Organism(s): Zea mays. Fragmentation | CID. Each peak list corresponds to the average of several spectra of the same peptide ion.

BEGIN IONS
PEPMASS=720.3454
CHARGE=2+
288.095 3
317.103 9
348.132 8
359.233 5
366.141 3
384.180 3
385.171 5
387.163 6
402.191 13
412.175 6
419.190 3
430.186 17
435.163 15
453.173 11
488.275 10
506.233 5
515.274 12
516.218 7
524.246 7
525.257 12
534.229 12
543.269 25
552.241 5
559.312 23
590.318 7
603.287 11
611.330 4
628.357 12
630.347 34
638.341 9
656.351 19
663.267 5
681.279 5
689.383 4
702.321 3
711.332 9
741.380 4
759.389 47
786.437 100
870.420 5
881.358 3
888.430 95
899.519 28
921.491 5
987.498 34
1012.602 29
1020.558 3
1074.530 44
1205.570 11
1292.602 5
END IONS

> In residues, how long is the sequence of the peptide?
13 residues in total.

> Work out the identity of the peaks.
359.23	y3
488.28	y4
559.31	y5
630.35	y6
759.39	y7
888.43	y8
987.50	y9
1074.53	y10
1205.57	y11
603.29	y11²⁺
1292.60	y12
366.14	b3
453.17	b4
552.24	b5
681.28	b6
881.36	b8
741.38	y7-H2O
870.42	y8-H2O
348.13	b3-H2O
435.16	b4-H2O
534.23	b5-H2O
663.27	b6-H2O
524.25	a5
711.33	prec-H2O²⁺

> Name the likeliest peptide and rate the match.
FSMSVEEAAELAR, probability 0.99

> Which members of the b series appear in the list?
b3, b4, b5, b6 and b8.

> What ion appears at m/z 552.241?
You are looking at b5 at m/z 552.241, which corresponds to the first 5 residues (FSMSV), charge 1+.

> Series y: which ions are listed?
y3, y4, y5, y6, y7, y8, y9, y10, y11 and y12.